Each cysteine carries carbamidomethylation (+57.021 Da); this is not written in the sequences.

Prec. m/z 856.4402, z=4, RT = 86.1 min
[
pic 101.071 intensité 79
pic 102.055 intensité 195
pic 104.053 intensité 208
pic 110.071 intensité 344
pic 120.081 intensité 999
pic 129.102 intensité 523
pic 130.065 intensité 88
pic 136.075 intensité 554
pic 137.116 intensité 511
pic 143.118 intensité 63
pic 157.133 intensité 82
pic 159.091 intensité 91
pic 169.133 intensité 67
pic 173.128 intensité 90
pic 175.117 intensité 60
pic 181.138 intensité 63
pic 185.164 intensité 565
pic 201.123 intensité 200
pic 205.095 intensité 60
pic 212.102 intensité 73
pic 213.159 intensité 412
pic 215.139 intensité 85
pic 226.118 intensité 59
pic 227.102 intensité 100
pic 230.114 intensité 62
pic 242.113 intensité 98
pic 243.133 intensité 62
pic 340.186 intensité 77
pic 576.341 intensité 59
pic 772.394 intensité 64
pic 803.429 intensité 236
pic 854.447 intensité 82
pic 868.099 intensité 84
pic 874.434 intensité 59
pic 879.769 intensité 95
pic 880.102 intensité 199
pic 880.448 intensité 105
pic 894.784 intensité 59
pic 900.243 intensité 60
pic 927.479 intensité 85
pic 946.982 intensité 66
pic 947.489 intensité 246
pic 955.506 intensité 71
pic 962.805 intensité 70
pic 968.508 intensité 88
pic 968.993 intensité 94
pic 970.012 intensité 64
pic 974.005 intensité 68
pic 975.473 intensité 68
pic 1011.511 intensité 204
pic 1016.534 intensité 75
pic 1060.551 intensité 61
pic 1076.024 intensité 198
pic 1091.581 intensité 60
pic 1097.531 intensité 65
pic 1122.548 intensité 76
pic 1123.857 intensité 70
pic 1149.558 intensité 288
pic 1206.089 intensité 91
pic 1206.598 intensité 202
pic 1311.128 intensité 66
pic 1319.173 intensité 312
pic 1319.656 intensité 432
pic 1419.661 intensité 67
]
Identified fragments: 102.055 [immonium E] | 104.053 [immonium M] | 120.081 [immonium F] | 159.091 [immonium W] | 175.117 [y1] | 185.164 [a2] | 213.159 [b2] | 340.186 [internal-PEL] | 803.429 [y14²⁺] | 879.769 [y22³⁺] | 880.102 [y22³⁺ isotope] | 946.982 [y16²⁺] | 968.508 [b26³⁺] | 1011.511 [y17²⁺] | 1076.024 [y18²⁺] | 1149.558 [y19²⁺] | 1206.089 [y20²⁺] | 1206.598 [y20²⁺ isotope] | 1319.173 [y22²⁺] | 1419.661 [y24²⁺]
Sequence: IVASTLSNPELFEEWTGNVKTMADRILTMR - highly likely
Precursor error: -1.7 ppm
Explained intensity: 46%
Observed mass: 3421.732 Da

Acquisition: Organism(s): Homo sapiens. Experimental condition: material: cell lysate; method: SILAC, Q Exactive; silac pair: MCF-10A vs MCF-7. Enzyme: trypsin. Fragmentation mode: HCD.